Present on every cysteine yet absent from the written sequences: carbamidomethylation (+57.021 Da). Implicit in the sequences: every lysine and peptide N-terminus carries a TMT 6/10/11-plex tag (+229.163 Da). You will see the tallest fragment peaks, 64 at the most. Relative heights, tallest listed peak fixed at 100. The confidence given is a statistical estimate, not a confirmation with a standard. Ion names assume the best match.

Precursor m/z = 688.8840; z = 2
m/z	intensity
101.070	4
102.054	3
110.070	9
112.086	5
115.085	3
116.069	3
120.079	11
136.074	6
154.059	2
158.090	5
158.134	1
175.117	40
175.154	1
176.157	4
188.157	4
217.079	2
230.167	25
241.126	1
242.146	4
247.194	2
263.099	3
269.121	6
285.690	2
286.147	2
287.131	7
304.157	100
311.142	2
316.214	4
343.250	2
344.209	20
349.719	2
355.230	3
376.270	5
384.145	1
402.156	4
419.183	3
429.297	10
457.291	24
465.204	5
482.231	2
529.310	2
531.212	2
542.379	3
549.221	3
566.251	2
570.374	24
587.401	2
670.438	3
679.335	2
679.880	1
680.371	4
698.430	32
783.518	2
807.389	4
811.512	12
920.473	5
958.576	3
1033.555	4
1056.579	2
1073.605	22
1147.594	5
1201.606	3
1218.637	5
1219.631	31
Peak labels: 175.117 y1+ +R, 304.157 y2+ +E, 419.183 y3+ +D, 566.251 y4+ +F, 679.335 y5+ +I, 807.389 y6+ +Q, 920.473 y7+ +I, 1033.555 y8+ +L, 344.209 b1+ +N, 457.291 b2+ +L, 570.374 b3+ +I, 698.430 b4+ +Q, 811.512 b5+ +I, 958.576 b6+ +F, 1073.605 b7+ +D, 158.090 y1-NH3+, 286.147 y2-H2O+, 287.131 y2-NH3+, 402.156 y3-NH3+, 549.221 y4-NH3+, 1056.579 b7-NH3+, 316.214 a1+, 429.297 a2+, 542.379 a3+, 670.438 a4+, 783.518 a5+, 679.880 p-H2O++, 680.371 p-NH3++, 242.146 internal IQ, 263.099 internal FD, 355.230 internal LIQ, 101.070 immonium Q, 102.054 immonium E, 112.086 immonium R-NH3, 120.079 immonium F, 230.167 intact tag
Proposed sequence: NLIQIFDER
Match probability: 99%
Other possibilities: none found
Mods: only the fixed ones; Elemental formula: C59[13C]4H102N15[15N]O18; Calculated mass: 1375.7663 Da; Precursor mass error: -9.3 ppm; Intensity explained: 78%; From protein: HECT-type E3 ubiquitin transferase (NEMVEDRAFT_v1g161803, A7RR93); Position in protein: 852-860; Taxon: Nematostella vectensis; Peptide ends: one end was not made by the enzyme; Residues the ladder does not order: none

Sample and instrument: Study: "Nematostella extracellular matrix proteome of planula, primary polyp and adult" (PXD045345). The sample comes from Nematostella vectensis. Conditions of this sample: material: decellularized mesoglea (extracellular matrix). The protease used was trypsin. Acquisition instrument: Q Exactive.